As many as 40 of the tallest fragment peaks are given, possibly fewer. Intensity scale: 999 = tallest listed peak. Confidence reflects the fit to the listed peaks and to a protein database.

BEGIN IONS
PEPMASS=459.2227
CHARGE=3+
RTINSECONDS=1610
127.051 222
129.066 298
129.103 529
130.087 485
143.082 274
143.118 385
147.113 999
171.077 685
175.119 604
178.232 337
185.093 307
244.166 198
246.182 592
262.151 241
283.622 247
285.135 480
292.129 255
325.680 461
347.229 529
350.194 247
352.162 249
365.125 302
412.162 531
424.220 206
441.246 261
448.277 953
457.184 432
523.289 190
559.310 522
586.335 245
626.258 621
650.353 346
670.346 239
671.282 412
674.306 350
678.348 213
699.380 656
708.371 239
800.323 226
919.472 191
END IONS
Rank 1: [+57.0215]-DFHVDEQTTVK
Assignment confidence: low
Next best: DFH[+57.0215]VDEQTTVK, very low
These differ only in where the modification sits.
Neutral mass: 1374.646 Da
Annotated peaks (top candidate): 129.103 is y1-H2O, 130.087 is y1-NH3, 147.113 is y1, 246.182 is y2, 292.129 is a2, 347.229 is y3, 352.162 is int HVD, 448.277 is y4, 457.184 is b3, 559.310 is y5-NH3, 671.282 is b5, 800.323 is b6, 919.472 is y8

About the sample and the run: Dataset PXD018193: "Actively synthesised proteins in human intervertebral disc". The biological material was derived from Homo sapiens. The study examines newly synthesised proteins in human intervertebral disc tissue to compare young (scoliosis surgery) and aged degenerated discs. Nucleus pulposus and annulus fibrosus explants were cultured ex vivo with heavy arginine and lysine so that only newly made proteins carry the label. Sample conditions: material: annulus fibrosus; clinical group: adolescent idiopathic scoliosis (young, non-degenerated); treatment: ex vivo explant culture with heavy arginine and lysine in hypoxia (1% oxygen); time: 7 days; medium: arginine- and lysine-free alpha-MEM with 10% dialysed FBS, Arg6 and Lys4. Protease: trypsin. The measurements used Orbitrap Fusion Lumos as the mass spectrometer and HCD for fragmentation.